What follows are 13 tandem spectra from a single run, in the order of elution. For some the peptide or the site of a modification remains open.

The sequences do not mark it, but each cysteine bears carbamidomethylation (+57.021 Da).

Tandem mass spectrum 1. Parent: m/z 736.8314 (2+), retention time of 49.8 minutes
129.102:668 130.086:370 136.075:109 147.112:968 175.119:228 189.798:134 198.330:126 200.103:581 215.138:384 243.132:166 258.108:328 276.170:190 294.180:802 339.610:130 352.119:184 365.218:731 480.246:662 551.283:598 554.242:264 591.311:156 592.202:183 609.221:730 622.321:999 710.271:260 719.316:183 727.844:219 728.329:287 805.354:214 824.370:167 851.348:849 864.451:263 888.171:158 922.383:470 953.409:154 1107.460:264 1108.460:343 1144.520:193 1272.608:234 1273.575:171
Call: AQQEQELAADAFK, carrying an aluminium ion in place of three protons (+23.958 Da) at an undetermined site - 0.90
Assignments: 147.112 (y1), 294.180 (y2), 365.218 (y3), 480.246 (y4), 551.283 (y5), 622.321 (y6), 864.451 (y8), 1273.575 (y11), 200.103 (b2), 609.221 (b5), 851.348 (b7), 922.383 (b8), 1108.460 (b10), 129.102 (y1-H2O), 130.086 (y1-NH3), 276.170 (y2-H2O), 728.329 (precursor-NH3++), 215.138 (EL-CO internal), 243.132 (EL internal), 258.108 (QE internal)

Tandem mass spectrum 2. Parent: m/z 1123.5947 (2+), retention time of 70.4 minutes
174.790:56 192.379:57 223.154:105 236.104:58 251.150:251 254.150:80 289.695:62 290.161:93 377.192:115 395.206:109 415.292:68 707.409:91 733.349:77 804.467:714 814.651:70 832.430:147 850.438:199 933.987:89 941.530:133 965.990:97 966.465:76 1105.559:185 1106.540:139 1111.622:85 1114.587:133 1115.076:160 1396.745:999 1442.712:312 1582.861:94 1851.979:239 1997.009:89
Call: HLGSPATSVPGMGLHPPGPPLAR - 0.90
Calculated monoisotopic mass: 2245.1790 Da
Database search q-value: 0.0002
Assignments: 707.409 (y7), 804.467 (y8), 941.530 (y9), 1111.622 (y11), 1396.745 (y14), 1582.861 (y16), 1851.979 (y19), 251.150 (b2), 395.206 (b4), 850.438 (b9), 1442.712 (b15), 290.161 (b3-H2O), 377.192 (b4-H2O), 733.349 (b8-H2O), 832.430 (b9-H2O), 223.154 (a2), 1114.587 (precursor-H2O++), 1115.076 (precursor-NH3++), 254.150 (VPG internal)

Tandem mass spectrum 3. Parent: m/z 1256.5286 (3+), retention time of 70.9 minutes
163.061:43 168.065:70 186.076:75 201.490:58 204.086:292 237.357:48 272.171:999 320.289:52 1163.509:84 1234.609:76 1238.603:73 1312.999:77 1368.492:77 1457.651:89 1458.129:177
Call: TVSDSQPCSDEEACSEVFLPTNSDYDSSDALSPR picked at isotope +2 - 0.60
Assignments: 272.171 (y2)

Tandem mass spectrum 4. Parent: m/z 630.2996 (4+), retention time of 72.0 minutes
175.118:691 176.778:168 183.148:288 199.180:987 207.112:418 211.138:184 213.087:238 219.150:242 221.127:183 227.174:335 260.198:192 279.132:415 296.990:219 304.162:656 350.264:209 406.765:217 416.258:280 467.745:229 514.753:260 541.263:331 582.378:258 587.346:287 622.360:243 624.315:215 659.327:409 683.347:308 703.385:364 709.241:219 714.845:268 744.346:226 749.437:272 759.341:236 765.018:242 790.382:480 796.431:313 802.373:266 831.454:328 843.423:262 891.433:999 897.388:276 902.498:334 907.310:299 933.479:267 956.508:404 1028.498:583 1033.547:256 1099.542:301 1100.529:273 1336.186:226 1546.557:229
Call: ILM[+15.9949]SHTSGSAAEAFAHTMQDLQR - 0.85
Calculated monoisotopic mass: 2517.1740 Da
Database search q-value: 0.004
Assignments: 175.118 (y1), 416.258 (y3), 790.382 (y6), 891.433 (y7), 1028.498 (y8), 514.753 (y8++), 1099.542 (y9), 659.327 (y11++), 802.373 (y22+++), 227.174 (b2), 541.263 (y9-H2O++), 714.845 (y12-H2O++), 199.180 (a2)

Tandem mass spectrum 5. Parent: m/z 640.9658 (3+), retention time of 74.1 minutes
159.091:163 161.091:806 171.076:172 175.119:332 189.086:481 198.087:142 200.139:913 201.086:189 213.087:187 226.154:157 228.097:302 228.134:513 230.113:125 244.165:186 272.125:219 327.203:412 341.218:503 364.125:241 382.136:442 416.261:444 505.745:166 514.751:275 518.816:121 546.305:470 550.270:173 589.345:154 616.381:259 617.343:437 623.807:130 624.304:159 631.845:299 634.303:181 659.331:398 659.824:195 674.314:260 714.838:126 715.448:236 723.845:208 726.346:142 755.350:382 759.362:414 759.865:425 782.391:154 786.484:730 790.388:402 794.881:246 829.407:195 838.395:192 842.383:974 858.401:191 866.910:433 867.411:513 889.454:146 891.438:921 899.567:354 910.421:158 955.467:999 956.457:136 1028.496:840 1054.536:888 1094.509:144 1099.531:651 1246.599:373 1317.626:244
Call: TSGSAAEAFAHTMQDLQR - 0.99
Calculated monoisotopic mass: 1919.8796 Da
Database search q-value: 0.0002
Assignments: 175.119 (y1), 416.261 (y3), 790.388 (y6), 891.438 (y7), 1028.496 (y8), 514.751 (y8++), 1099.531 (y9), 550.270 (y9++), 1246.599 (y10), 623.807 (y10++), 1317.626 (y11), 723.845 (y12++), 759.362 (y13++), 794.881 (y14++), 838.395 (y15++), 866.910 (y16++), 910.421 (y17++), 189.086 (b2), 505.745 (y8-H2O++), 714.838 (y12-H2O++), 858.401 (y16-NH3++), 171.076 (b2-H2O), 228.097 (b3-H2O), 161.091 (a2), 201.086 (AE internal), 230.113 (SAA internal), 272.125 (AAE internal), 624.304 (y10++ M+1), 759.865 (y13++ M+1), 867.411 (y16++ M+1)

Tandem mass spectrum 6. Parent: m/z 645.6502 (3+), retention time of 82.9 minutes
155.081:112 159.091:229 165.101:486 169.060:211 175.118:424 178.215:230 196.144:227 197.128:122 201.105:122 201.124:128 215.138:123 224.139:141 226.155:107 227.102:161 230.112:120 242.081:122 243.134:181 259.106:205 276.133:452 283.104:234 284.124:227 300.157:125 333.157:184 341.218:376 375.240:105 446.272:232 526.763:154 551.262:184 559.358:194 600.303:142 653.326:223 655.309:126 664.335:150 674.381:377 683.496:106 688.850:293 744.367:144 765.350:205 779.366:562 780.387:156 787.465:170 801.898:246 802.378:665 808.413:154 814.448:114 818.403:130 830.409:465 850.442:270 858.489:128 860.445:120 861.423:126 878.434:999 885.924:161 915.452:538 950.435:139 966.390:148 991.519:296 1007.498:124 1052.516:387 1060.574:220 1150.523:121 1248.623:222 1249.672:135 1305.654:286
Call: FQGPEAGPVHLFTTYDR - 0.99
Calculated monoisotopic mass: 1933.9323 Da
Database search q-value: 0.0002
Assignments: 175.118 (y1), 655.309 (y5), 802.378 (y6), 915.452 (y7), 1052.516 (y8), 526.763 (y8++), 1248.623 (y10), 1305.654 (y11), 653.326 (y11++), 688.850 (y12++), 801.898 (y14++), 830.409 (y15++), 276.133 (b2), 333.157 (b3), 744.367 (y13-H2O++), 885.924 (y16-NH3++), 259.106 (b2-NH3), 284.124 (GPE internal)

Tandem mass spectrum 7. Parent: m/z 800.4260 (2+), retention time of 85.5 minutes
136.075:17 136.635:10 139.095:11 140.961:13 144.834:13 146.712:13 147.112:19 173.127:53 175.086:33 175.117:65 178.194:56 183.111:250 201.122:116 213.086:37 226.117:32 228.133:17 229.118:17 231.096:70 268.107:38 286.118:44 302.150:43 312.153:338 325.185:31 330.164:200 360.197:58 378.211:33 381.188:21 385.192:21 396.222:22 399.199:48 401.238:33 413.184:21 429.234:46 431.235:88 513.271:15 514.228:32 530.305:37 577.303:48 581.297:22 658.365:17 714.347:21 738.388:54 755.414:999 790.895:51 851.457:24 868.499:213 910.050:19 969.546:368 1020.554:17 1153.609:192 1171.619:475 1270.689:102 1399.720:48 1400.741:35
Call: VTEVW[+15.9949]TLPQVAGQR - 0.90
Calculated monoisotopic mass: 1598.8417 Da
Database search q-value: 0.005
Assignments: 175.117 (y1), 360.197 (y3), 431.235 (y4), 530.305 (y5), 658.365 (y6), 755.414 (y7), 378.211 (y7++), 868.499 (y8), 969.546 (y9), 1171.619 (y10), 1270.689 (y11), 1399.720 (y12), 201.122 (b2), 330.164 (b3), 429.234 (b4), 738.388 (y7-NH3), 1153.609 (y10-H2O), 577.303 (y10-H2O++), 183.111 (b2-H2O), 312.153 (b3-H2O), 714.347 (b6-H2O), 173.127 (a2), 401.238 (a4), 213.086 (TE-H2O internal), 226.117 (PQ internal), 228.133 (QV internal), 229.118 (EV internal), 231.096 (TE internal), 302.150 (VW[+15.9949] internal), 325.185 (PQV internal), 396.222 (PQVA internal)

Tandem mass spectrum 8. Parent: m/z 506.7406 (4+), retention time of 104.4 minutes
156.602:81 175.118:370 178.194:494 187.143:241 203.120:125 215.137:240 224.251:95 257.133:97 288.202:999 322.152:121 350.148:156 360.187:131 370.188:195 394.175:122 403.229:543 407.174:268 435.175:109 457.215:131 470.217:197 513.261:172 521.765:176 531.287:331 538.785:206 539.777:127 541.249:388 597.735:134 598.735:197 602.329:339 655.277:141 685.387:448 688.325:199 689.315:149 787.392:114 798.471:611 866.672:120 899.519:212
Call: GGHFAAFEEPELLAQDIR with an aluminium ion in place of three protons (+23.958 Da); the site is not settled - 0.90
Assignments: 175.118 (y1), 288.202 (y2), 403.229 (y3), 531.287 (y4), 602.329 (y5), 539.777 (y9++), 470.217 (b5), 541.249 (b6), 688.325 (b7), 598.735 (b11++), 655.277 (b12++), 513.261 (a6)

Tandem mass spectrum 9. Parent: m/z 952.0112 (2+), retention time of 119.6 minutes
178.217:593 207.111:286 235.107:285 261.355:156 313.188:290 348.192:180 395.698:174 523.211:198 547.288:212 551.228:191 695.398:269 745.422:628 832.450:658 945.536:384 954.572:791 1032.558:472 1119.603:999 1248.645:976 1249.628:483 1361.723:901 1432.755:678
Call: AAAVGTANKSTVEGIQ[+0.9840]ASVK - 0.75
Assignments: 832.450 (y8), 1032.558 (y10), 1119.603 (y11), 1361.723 (y13), 1432.755 (y14), 313.188 (b4)

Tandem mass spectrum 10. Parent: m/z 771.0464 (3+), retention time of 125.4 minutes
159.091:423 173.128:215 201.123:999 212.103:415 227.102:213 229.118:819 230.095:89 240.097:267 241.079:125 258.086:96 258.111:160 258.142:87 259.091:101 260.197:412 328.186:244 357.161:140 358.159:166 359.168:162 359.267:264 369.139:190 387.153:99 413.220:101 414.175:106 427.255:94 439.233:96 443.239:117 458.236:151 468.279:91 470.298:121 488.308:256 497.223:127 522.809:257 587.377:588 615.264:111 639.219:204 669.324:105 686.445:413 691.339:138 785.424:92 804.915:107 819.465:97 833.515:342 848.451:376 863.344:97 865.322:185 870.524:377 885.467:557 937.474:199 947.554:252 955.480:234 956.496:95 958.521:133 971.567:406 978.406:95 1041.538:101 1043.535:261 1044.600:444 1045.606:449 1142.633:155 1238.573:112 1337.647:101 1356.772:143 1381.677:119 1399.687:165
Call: VEEQEPELTSTPNFVVEVIK plus an aluminium ion in place of three protons (+23.958 Da), site not determined - 0.90
Assignments: 260.197 (y2), 359.267 (y3), 488.308 (y4), 587.377 (y5), 686.445 (y6), 833.515 (y7), 947.554 (y8), 1044.600 (y9), 522.809 (y9++), 229.118 (b2), 358.159 (b3), 639.219 (b5), 865.322 (b7), 978.406 (b8), 470.298 (y4-H2O), 201.123 (a2), 212.103 (PN internal), 227.102 (PE internal), 240.097 (EQ-H2O internal), 258.111 (EQ internal), 259.091 (EE internal), 328.186 (VVE internal), 369.139 (EEQ-H2O internal), 387.153 (EEQ internal), 427.255 (VVEV internal), 458.236 (PNFV internal), 1045.606 (y9 M+1)

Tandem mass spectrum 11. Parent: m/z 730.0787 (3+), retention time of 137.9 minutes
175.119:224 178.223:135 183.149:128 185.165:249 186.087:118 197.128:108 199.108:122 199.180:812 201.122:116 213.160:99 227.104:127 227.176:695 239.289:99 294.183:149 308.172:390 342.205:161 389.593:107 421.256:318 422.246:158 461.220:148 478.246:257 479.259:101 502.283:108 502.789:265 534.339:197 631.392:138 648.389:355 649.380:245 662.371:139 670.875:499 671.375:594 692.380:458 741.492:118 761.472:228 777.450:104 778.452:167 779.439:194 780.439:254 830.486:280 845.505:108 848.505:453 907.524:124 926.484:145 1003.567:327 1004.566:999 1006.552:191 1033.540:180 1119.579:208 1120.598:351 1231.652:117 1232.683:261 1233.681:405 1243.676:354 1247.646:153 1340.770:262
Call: VAHILNISPPLNLNPVW[+15.9949]FK - 0.65; alternatively VAHILNISPPLNLNP[+15.9949]VWFK - 0.05
Assignments under the best match: 294.183 (y2), 692.380 (y5), 1033.540 (y8), 1243.676 (y10), 670.875 (y11++), 308.172 (b3), 421.256 (b4), 534.339 (b5), 648.389 (b6), 761.472 (b7), 848.505 (b8), 478.246 (y3-H2O), 662.371 (y11-NH3++), 830.486 (b8-H2O), 671.375 (y11++ M+1)

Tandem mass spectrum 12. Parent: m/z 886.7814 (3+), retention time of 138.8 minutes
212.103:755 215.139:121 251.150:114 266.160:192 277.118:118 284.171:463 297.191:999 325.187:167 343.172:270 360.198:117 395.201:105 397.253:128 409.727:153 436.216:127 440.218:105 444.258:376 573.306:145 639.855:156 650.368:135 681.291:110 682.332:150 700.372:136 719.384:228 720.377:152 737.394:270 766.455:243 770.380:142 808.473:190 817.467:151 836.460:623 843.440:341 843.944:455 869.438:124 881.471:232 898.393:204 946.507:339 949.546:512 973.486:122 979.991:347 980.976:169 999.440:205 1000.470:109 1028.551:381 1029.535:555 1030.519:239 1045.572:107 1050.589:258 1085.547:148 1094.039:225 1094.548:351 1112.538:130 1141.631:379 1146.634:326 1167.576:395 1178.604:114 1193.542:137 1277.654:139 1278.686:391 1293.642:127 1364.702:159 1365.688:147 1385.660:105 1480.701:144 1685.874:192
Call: GPGLFEVGSEPFYHLFDGQALLHK - 0.99
Calculated monoisotopic mass: 2657.3278 Da
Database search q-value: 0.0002
Assignments: 284.171 (y2), 397.253 (y3), 766.455 (y7), 881.471 (y8), 1028.551 (y9), 1141.631 (y10), 1278.686 (y11), 639.855 (y11++), 1685.874 (y14), 843.440 (y14++), 979.991 (y17++), 1029.535 (y18++), 1094.039 (y19++), 1167.576 (y20++), 212.103 (b3), 325.187 (b4), 700.372 (b7), 266.160 (y2-H2O), 1085.547 (y19-NH3++), 297.191 (a4), 843.944 (y14++ M+1), 1094.548 (y19++ M+1)

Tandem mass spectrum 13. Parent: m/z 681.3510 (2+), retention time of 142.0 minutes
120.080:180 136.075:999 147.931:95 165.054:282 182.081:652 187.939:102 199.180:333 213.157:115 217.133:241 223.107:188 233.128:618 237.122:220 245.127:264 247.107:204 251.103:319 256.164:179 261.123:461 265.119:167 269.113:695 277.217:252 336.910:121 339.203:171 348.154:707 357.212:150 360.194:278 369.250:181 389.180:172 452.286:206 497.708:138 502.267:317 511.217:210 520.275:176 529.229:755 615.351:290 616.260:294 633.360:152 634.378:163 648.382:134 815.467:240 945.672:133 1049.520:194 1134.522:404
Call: YTIAALLSPYSY - 0.99
Calculated monoisotopic mass: 1360.6915 Da
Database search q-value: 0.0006
Assignments: 182.081 (y1), 269.113 (y2), 529.229 (y4), 616.260 (y5), 265.119 (b2), 520.275 (b5), 633.360 (b6), 251.103 (y2-H2O), 511.217 (y4-H2O), 247.107 (b2-H2O), 360.194 (b3-H2O), 502.267 (b5-H2O), 615.351 (b6-H2O), 815.467 (b8-H2O), 237.122 (a2), 233.128 (PY-CO internal), 256.164 (IAA internal), 261.123 (PY internal), 348.154 (SPY internal), 357.212 (TIAA internal), 369.250 (IAAL internal), 136.075 (immonium Y)

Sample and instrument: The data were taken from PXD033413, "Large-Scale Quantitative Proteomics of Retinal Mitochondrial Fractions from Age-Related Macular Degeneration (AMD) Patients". The sample analysed here came from Homo sapiens. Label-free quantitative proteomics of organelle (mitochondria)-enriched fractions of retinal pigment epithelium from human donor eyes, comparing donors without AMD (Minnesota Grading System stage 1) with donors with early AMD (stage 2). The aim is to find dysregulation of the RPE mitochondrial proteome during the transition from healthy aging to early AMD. Recorded for this sample: material: retinal pigment epithelium, organelle-enriched fraction; clinical group: early AMD (Minnesota Grading System stage 2). The digest was prepared with trypsin. MS used: Orbitrap Fusion Lumos.